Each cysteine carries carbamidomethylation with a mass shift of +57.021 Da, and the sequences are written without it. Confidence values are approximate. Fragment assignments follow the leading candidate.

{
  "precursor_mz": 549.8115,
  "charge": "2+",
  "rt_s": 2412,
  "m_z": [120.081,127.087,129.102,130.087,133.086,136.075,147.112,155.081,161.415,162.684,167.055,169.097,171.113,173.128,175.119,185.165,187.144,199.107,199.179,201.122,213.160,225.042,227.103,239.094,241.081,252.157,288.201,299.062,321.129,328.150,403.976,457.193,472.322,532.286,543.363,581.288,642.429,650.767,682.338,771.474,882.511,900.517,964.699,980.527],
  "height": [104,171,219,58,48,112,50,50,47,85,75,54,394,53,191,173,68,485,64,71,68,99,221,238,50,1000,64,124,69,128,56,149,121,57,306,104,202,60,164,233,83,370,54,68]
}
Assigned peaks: y1 +R 175.119, y2 +I 288.201, y4 +AL 472.322, y5 +A 543.363, y6 +V 642.429, y7 +E 771.474, y8 +E 900.517, b2 +[+26.0157]-TA 199.107, b3 +E 328.150, b4 +E 457.193, y8-18 882.511, a2 171.113
Candidate: [+26.0157]-TAEEVAALIR (prob. 0.75); else other (prob. 0.25)
Precursor neutral mass: 1097.608 Da

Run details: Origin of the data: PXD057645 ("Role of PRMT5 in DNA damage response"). Sampled organism(s): Homo sapiens. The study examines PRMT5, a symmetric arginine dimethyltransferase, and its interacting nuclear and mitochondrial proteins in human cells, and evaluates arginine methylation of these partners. Protein cleavage by trypsin. Instrument used: Orbitrap Exploris 240. Fragmentation used: HCD.